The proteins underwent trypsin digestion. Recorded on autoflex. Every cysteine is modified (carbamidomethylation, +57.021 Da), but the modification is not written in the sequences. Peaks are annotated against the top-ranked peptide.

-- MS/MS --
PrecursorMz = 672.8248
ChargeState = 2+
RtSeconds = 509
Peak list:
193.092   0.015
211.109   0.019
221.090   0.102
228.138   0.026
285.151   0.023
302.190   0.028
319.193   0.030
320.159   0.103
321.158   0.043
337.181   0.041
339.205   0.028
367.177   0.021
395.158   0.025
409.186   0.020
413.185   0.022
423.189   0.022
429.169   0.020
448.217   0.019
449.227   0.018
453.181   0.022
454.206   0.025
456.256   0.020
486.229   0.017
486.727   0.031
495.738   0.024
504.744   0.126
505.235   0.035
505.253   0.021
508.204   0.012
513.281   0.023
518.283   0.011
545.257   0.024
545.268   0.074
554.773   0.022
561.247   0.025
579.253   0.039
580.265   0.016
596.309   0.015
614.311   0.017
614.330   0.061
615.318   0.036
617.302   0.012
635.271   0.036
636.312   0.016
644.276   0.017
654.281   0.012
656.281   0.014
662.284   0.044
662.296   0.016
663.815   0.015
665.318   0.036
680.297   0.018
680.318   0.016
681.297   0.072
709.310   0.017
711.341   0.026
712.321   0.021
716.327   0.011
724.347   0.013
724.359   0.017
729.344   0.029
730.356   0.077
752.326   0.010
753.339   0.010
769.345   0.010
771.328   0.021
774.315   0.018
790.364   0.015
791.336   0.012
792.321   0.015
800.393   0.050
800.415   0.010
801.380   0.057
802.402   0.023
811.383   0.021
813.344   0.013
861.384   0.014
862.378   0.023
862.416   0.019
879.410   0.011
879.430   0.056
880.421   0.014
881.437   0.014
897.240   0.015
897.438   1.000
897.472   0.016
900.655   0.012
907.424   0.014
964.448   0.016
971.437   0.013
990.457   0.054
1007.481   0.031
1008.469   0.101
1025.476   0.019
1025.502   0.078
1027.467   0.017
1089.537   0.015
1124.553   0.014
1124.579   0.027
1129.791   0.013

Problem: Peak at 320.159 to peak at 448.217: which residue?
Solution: gap=128.058; residue=glutamine (Q); residue mass=128.059

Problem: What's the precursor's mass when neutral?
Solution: Neutral mass = 2 × (m/z − 1.00728) = 1343.635 Da.

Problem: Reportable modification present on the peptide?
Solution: No modifications to list.

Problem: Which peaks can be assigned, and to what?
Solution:
221.090,b(2)
319.193,y(3)
320.159,b(3)
448.217,b(4)
449.227,y(9)^2+
456.256,y(4)
504.744,y(10)-NH3^2+
513.281,y(5)
545.268,b(5)
579.253,internal PADTGH
596.309,y(6)-H2O
614.330,y(6)
663.815,precursor-H2O^2+
711.341,y(7)-H2O
712.321,y(7)-NH3
729.344,y(7)
800.393,y(8)
879.430,y(9)-H2O
880.421,y(9)-NH3
897.438,y(9)
1007.481,y(10)-H2O
1008.469,b(10)-H2O
1025.502,y(10)
1124.579,y(11)

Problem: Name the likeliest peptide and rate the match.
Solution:
* GYVQPADTGHTAK 0.99

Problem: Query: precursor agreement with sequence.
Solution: Taking 672.8308 as the calculated m/z, the error equals -8.9 ppm.

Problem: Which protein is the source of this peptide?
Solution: Supervillin (SVIL, O95425), residues 366 to 378.

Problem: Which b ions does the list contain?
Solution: b2, b3, b4 and b5.

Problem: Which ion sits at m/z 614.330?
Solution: That's y(6) at m/z 614.330, in other words the last 6 residues (TGHTAK), charge 1+.